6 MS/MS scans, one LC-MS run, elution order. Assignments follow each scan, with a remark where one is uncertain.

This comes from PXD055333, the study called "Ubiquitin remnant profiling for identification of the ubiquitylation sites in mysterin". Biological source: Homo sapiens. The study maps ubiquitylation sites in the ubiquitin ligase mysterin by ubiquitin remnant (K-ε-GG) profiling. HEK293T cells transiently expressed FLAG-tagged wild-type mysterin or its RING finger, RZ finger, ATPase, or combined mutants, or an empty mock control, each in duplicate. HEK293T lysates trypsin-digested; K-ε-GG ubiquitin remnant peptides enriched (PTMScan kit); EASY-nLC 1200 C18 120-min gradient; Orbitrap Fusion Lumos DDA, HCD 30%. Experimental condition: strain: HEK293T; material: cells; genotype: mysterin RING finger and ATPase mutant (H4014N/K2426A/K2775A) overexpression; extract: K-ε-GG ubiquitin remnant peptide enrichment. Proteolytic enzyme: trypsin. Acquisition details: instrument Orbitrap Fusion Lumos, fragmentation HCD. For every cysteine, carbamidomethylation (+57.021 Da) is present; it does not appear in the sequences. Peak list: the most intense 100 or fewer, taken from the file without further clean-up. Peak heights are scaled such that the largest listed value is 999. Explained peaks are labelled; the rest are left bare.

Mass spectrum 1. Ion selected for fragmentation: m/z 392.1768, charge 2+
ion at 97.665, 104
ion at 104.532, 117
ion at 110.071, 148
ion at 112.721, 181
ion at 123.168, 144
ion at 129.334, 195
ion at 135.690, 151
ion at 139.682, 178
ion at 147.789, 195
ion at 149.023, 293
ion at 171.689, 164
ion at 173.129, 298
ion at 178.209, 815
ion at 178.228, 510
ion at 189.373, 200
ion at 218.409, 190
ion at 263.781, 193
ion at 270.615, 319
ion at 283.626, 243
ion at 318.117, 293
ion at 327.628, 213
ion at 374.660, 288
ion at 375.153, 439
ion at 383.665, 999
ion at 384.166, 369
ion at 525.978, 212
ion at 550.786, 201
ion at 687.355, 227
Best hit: none found
Precursor neutral mass: 782.339 Da

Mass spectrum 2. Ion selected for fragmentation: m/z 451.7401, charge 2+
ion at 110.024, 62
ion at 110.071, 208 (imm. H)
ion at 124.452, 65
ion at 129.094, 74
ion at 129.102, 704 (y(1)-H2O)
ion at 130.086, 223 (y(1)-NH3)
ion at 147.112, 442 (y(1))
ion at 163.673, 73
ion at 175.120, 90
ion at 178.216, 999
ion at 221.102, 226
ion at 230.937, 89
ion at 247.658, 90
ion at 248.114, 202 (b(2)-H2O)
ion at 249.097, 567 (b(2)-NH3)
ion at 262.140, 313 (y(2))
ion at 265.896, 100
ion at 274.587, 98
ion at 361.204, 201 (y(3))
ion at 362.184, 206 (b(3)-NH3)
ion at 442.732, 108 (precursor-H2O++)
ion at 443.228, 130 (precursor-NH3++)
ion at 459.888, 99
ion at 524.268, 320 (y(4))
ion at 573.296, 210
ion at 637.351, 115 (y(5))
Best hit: QHLYVDK [fairly confident, 95%]
Organism: Homo sapiens
Precursor neutral mass: 901.466 Da
Order not fixed by the main ion series: Q1-H2

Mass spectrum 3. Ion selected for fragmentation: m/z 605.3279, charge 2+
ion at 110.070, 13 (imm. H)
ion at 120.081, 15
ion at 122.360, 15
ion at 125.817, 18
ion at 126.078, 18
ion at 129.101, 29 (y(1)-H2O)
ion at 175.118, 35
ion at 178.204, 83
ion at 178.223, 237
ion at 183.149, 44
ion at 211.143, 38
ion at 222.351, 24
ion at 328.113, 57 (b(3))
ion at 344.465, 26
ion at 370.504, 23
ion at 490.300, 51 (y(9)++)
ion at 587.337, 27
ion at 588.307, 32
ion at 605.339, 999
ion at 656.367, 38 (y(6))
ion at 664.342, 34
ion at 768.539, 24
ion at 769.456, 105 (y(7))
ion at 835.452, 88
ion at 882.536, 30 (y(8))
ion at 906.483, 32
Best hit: DDPIISTHLAK [fairly confident, 90%]
Organism: Homo sapiens
Precursor neutral mass: 1208.641 Da
Order not fixed by the main ion series: S6-K11

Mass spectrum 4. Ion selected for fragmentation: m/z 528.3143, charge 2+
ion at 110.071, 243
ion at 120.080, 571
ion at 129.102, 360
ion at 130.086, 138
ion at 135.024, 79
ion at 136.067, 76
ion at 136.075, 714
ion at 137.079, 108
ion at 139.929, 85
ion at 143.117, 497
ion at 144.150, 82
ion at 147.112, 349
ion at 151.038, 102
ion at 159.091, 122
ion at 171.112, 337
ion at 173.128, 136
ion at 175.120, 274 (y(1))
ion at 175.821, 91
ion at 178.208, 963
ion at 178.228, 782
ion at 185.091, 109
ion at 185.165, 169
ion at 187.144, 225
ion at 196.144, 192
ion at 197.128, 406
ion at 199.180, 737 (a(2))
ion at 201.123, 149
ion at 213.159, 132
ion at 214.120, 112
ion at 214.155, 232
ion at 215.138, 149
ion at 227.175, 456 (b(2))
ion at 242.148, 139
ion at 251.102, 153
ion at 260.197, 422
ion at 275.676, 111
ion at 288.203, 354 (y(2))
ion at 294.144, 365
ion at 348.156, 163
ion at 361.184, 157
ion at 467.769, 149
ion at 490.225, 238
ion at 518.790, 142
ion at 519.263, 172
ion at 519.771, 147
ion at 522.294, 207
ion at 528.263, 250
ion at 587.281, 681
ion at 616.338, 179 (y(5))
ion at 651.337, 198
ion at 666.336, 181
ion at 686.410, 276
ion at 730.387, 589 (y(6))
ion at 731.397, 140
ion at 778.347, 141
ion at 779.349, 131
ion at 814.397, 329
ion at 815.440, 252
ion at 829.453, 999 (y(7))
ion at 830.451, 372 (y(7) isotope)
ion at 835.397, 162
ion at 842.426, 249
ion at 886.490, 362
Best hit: LIVNVNDLR [fairly confident, 85%]
Organism: Homo sapiens
Precursor neutral mass: 1054.614 Da
Order not fixed by the main ion series: V5-D7

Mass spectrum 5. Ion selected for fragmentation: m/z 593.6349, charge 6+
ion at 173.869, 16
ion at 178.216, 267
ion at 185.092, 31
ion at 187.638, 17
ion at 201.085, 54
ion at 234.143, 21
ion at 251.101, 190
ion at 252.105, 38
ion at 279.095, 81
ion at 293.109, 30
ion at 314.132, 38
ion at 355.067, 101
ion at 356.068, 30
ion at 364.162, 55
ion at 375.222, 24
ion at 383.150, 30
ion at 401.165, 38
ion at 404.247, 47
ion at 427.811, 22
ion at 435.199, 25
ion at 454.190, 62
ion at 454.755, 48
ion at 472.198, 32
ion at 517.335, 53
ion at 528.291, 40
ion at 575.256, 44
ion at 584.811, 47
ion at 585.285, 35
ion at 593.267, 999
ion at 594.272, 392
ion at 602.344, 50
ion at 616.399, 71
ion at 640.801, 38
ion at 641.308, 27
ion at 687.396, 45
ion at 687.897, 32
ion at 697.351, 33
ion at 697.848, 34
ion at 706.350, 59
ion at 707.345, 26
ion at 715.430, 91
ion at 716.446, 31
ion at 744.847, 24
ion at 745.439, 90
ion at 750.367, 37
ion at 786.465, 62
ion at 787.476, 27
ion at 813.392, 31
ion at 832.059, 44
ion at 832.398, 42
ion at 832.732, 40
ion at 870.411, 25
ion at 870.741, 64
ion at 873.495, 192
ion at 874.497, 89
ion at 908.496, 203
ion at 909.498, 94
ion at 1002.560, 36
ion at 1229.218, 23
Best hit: none found
Precursor neutral mass: 3555.766 Da

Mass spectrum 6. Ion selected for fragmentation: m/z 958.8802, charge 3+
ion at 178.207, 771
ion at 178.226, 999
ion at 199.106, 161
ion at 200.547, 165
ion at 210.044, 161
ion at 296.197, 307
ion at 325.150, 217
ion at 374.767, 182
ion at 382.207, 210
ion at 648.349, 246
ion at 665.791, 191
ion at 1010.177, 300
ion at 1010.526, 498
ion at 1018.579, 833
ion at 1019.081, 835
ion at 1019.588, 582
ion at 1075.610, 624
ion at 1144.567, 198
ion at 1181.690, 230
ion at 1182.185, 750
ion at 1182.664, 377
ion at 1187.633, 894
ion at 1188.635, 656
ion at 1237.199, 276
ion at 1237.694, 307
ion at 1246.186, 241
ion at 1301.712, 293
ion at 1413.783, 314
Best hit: unknown
Precursor neutral mass: 2873.619 Da